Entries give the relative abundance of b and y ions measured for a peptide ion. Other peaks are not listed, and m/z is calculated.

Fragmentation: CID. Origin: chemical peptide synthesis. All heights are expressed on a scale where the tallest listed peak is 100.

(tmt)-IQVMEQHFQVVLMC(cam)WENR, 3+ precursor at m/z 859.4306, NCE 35
289.162	4	y2
343.254	10	b1
382.661	1	y5++
418.204	3	y3
471.313	5	b2
504.723	2	y7++
548.295	47	b7++
554.257	2	y8++
570.381	10	b3
603.792	3	y9++
604.284	11	y4
621.829	30	b8++
667.821	4	y10++
685.858	100	b9++
701.422	11	b4
735.392	89	b10++
741.355	5	y11++
764.314	33	y5
784.926	86	b11++
809.885	13	y12++
830.464	47	b5
841.469	70	b12++
873.914	3	y13++
895.355	37	y6
906.989	9	b13++
938.435	4	y14++
958.523	42	b6
987.004	8	b14++
1003.955	2	y15++
1008.439	47	y7
1053.490	3	y16++
1080.044	2	b15++
1095.582	10	b7
1107.507	48	y8
1117.519	7	y17++
1144.565	10	b16++
1201.586	15	b17++
1206.576	26	y9
1242.650	4	b8
1334.634	22	y10
1469.777	1	b10
1481.703	10	y11

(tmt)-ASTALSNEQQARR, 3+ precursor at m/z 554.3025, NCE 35
175.119	12	y1
201.632	1	y3++
265.662	1	y4++
301.207	5	b1
329.691	28	y5++
331.220	4	y2
388.239	4	b2
394.212	4	y6++
402.257	3	y3
451.234	5	y7++
489.287	19	b3
494.750	5	y8++
530.316	5	y4
560.324	49	b4
586.810	5	y10++
637.334	7	y11++
658.374	5	y5
673.408	41	b5
680.850	24	y12++
743.894	100	b12++
760.440	16	b6
874.483	8	b7
1003.526	15	b8
1131.584	1	b9
1330.680	1	b11

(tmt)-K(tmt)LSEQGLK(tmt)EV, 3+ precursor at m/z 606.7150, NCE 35
294.218	14	b1++
350.760	14	b2++
394.276	29	b3++
458.797	100	b4++
522.826	83	b5++
551.337	81	b6++
559.816	2	y8++
587.428	10	b1
616.358	5	y9++
700.512	7	b2
717.471	17	y4
774.492	74	y5
786.508	10	b8++
787.544	7	b3
902.551	26	y6
916.587	12	b4
1031.593	10	y7
1044.645	2	b5
1101.667	5	b6
1118.625	12	y8
1214.751	5	b7
1231.710	7	y9

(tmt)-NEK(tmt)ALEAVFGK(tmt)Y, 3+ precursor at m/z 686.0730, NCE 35
344.213	2	b1
415.760	7	b3++
451.279	13	b4++
473.256	6	b2
507.821	28	b5++
539.339	7	y2
572.342	52	b6++
596.361	34	y3
607.861	100	b7++
613.853	1	y9++
657.395	84	b8++
730.929	29	b9++
743.429	53	y4
759.440	9	b10++
792.482	9	y10++
830.514	2	b3
842.497	17	y5
857.003	4	y11++
901.551	1	b4
913.534	26	y6
1014.635	2	b5
1042.577	9	y7
1143.677	2	b6
1155.661	3	y8
1214.714	2	b7
1226.698	1	y9
1313.783	2	b8

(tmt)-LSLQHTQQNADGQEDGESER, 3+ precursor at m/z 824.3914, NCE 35
346.646	3	y6++
391.194	12	y3
411.167	2	y7++
430.286	9	b2
455.271	12	b6++
503.707	3	y9++
519.301	20	b7++
520.236	5	y4
543.370	8	b3
561.221	5	y10++
577.258	31	y5
583.330	12	b8++
596.739	3	y11++
640.351	23	b9++
671.429	18	b4
692.285	14	y6
717.790	18	y13++
733.383	100	b11++
761.894	35	b12++
781.819	11	y14++
808.488	35	b5
890.445	5	b14++
900.873	8	y16++
909.536	6	b6
947.958	25	b15++
949.386	2	y8
1006.407	42	y9
1037.594	2	b7
1040.990	8	b17++
1064.960	3	y19++
1121.434	15	y10
1149.028	3	b19++
1192.471	9	y11
1306.514	8	y12
1350.733	3	b10
1434.573	5	y13
1663.679	2	y15

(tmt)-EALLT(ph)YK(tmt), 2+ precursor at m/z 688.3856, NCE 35
359.213	11	b1
376.276	29	y1
430.250	10	b2
473.764	2	y5++
539.339	100	y2
543.334	20	b3
656.418	42	b4
720.353	4	y3
833.437	4	y4
946.521	3	y5
1000.495	3	b6
1017.558	9	y6

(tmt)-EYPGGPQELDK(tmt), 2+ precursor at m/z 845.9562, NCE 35
359.213	32	b1
376.276	43	y1
479.774	1	y6++
491.303	10	y2
522.276	47	b2
585.322	10	y9++
604.387	18	y3
619.329	4	b3
666.854	18	y10++
676.350	7	b4
733.372	23	b5
958.483	24	b7
1015.562	14	y7
1072.584	16	y8
1087.526	16	b8
1169.636	100	y9
1200.610	7	b9
1315.637	54	b10
1332.700	19	y10

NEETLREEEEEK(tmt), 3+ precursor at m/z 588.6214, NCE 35
244.093	22	b2
317.684	3	y3++
372.188	3	b6++
373.135	16	b3
376.276	77	y1
382.205	5	y4++
436.709	4	b7++
446.727	5	y5++
474.183	21	b4
501.230	26	b8++
505.318	53	y2
511.248	12	y6++
565.752	47	b9++
589.299	1	y7++
630.273	44	b10++
634.361	26	y3
645.841	16	y8++
694.794	48	b11++
696.364	51	y9++
743.368	15	b6
760.886	100	y10++
763.404	16	y4
825.407	4	y11++
872.411	4	b7
1001.453	14	b8
1021.489	5	y6
1130.496	10	b9

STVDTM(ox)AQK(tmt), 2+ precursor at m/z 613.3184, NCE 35
189.087	2	b2
288.155	4	b3
361.707	4	y4++
376.276	100	y1
403.182	12	b4
412.231	18	y5++
469.744	16	y6++
504.230	73	b5
519.279	53	y7++
575.371	62	y3
651.265	13	b6
722.303	62	b7
823.455	26	y5
850.361	31	b8
938.481	34	y6
1037.550	4	y7

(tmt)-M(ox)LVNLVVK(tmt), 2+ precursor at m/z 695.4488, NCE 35
376.276	72	y1
377.206	26	b1
475.344	78	y2
490.290	22	b2
574.413	61	y3
589.358	35	b3
687.497	21	y4
703.401	13	b4
801.540	100	y5
816.485	30	b5
900.608	53	y6
915.553	44	b6
1013.692	52	y7
1014.622	38	b7

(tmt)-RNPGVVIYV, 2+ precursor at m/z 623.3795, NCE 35
281.150	10	y2
327.698	2	b4++
377.232	11	b5++
386.271	3	b1
394.234	1	y3
426.766	32	b6++
483.308	57	b7++
493.302	4	y4
500.314	6	b2
564.840	100	b8++
592.370	3	y5
597.367	1	b3
746.445	5	y7
753.457	8	b5
852.525	18	b6
965.609	20	b7

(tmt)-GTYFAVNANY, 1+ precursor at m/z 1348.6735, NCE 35
388.239	3	b2
551.303	23	b3
698.371	60	b4
769.408	92	b5
868.477	100	b6
982.520	80	b7
1053.557	74	b8
1167.600	66	b9

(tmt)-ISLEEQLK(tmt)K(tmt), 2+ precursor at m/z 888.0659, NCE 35
343.254	37	b1
376.276	47	y1
430.286	37	b2
487.842	15	y4++
543.370	26	b3
552.363	21	y5++
616.884	12	y6++
672.413	75	b4
673.426	35	y7++
700.432	68	b8++
716.942	47	y8++
733.534	74	y2
801.456	94	b5
846.618	51	y3
929.514	54	b6
974.676	62	y4
1042.598	40	b7
1103.719	79	y5
1232.761	51	y6
1345.846	22	y7
1399.856	47	b8
1432.878	100	y8

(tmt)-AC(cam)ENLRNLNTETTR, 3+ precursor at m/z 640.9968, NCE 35
253.632	2	y4++
276.167	2	y2
301.207	8	b1
377.214	29	y3
461.238	12	b2
474.741	1	y8++
487.258	18	b6++
506.257	8	y4
544.279	17	b7++
552.791	3	y9++
590.281	33	b3
600.821	17	b8++
607.305	23	y5
609.333	40	y10++
657.843	30	b9++
666.355	53	y11++
704.323	34	b4
708.367	11	b10++
721.348	22	y6
730.876	7	y12++
772.888	100	b11++
810.892	23	y13++
817.408	18	b5
823.412	30	b12++
834.432	19	y7
873.936	46	b13++
948.474	24	y8
1087.552	3	b7